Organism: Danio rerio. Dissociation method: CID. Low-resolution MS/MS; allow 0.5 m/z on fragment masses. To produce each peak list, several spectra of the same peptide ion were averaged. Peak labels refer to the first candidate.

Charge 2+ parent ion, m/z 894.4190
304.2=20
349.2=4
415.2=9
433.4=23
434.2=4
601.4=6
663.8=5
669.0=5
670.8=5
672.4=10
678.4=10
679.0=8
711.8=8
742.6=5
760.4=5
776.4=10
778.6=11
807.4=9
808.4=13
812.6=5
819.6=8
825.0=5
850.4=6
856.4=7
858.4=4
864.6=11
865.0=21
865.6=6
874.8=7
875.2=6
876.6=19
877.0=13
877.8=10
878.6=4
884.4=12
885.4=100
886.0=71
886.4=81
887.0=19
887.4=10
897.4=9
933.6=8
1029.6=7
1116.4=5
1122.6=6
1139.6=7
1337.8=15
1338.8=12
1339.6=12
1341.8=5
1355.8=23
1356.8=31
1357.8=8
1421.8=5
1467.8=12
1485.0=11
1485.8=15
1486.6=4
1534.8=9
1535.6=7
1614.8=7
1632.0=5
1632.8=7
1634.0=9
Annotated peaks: [(304.2, "y2"), (433.4, "y3"), (778.6, "y6"), (1029.6, "y8"), (1421.8, "y12"), (711.8, "y12(2+)"), (1534.8, "y13"), (1632.0, "y14"), (601.4, "b5"), (672.4, "b6"), (1139.6, "b10"), (1355.8, "b12"), (678.4, "b12(2+)"), (1485.0, "b13"), (415.2, "y3-H2O"), (760.4, "y6-H2O"), (1614.8, "y14-NH3"), (349.2, "b3-H2O"), (742.6, "b7-NH3"), (1122.6, "b10-NH3"), (1337.8, "b12-H2O"), (1467.8, "b13-NH3"), (885.4, "parent-H2O(2+)"), (434.2, "y3 M+1"), (1632.8, "y14 M+1")]
Proposed peptide: RPLAYASHNETDEER
Probability: 99%
PTMs: none
Molecular formula: C74H114N24O28
Monoisotopic mass: 1786.8234 Da
Matched intensity: 39%
Order not shown by the fragments: A4-Y5, H8-N9, T11-D12, E14-R15